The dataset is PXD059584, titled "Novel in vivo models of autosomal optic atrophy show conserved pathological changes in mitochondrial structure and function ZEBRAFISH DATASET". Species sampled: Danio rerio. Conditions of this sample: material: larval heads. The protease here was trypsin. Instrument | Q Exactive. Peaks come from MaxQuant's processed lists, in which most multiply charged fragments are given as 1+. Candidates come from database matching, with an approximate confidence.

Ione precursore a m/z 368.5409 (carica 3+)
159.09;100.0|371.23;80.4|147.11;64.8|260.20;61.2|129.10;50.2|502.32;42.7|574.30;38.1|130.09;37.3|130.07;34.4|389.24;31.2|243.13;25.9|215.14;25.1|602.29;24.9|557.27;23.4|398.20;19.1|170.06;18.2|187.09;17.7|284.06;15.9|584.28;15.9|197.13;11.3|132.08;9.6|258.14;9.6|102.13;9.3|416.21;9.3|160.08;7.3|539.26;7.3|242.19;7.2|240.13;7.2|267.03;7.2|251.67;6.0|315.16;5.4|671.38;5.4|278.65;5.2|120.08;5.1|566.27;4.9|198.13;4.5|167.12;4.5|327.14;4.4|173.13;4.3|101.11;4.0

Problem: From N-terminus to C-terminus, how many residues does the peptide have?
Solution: 9 residues in total.

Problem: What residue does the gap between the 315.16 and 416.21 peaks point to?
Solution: The step is 101.05; threonine (T) has residue mass 101.05 and matches it.

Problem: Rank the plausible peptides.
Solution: KEGTWIELK (99%)

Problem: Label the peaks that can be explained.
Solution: a1 at 101.11 | y1-H2O at 129.10 | y1-NH3 at 130.09 | y1 at 147.11 | immonium W at 159.09 | int(IE-CO) at 215.14 | b2-H2O at 240.13 | y2-H2O at 242.19 | int(IE) at 243.13 | y4²⁺ at 251.67 | b2 at 258.14 | y2 at 260.20 | b3 at 315.16 | y3-H2O at 371.23 | y3 at 389.24 | b4-H2O at 398.20 | b4 at 416.21 | y4 at 502.32 | a5 at 574.30 | b5-H2O at 584.28 | b5 at 602.29 | y5-NH3 at 671.38

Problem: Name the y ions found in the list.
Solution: y1, y2, y3 and y4.

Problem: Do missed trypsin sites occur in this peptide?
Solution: Cleavage was missed after K1, for a total of 1.

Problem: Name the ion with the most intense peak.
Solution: The ion observed at m/z 159.09 is immonium W. It represents the immonium ion of tryptophan.